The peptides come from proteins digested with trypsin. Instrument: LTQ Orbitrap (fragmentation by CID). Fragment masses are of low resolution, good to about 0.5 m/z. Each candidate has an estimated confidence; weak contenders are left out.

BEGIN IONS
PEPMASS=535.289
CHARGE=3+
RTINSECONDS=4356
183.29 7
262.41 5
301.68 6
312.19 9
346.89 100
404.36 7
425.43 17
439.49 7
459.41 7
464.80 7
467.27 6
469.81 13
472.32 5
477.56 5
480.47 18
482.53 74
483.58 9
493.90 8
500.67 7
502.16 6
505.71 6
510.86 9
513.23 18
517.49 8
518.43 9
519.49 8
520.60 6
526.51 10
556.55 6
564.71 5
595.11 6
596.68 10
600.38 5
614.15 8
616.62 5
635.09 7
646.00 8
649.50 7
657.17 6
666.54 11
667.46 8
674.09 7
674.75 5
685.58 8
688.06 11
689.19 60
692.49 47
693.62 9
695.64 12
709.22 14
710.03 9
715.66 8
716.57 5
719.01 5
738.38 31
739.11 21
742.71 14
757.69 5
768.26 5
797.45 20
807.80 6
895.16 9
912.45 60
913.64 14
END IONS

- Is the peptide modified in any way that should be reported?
  None to report.

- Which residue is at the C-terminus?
  Residue: arginine (R).

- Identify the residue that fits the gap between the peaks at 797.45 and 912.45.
  A residue mass of 115.03, that of aspartate (D), matches the observed gap of 115.00.

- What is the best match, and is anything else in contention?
  1) KVSGFFMDPLGIHR (confident, 99%)

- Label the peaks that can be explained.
  312.19 y2 | 346.89 y6^2+ | 404.36 y7^2+ | 425.43 y3 | 469.81 y8^2+ | 482.53 y4 | 483.58 y4 M+1 | 649.50 b6-17 | 666.54 b6 | 689.19 y12^2+ | 692.49 y6 | 693.62 y6 M+1 | 715.66 b13^2+ | 738.38 y13^2+ | 797.45 b7 | 912.45 b8 | 913.64 b8 M+1

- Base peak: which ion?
  Assignment for m/z 346.89: y6^2+, i.e. the last 6 residues (PLGIHR), charge 2+.

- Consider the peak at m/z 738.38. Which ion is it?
  The ion at m/z 738.38 is y13^2+, corresponding to the last 13 residues (VSGFFMDPLGIHR), charge 2+.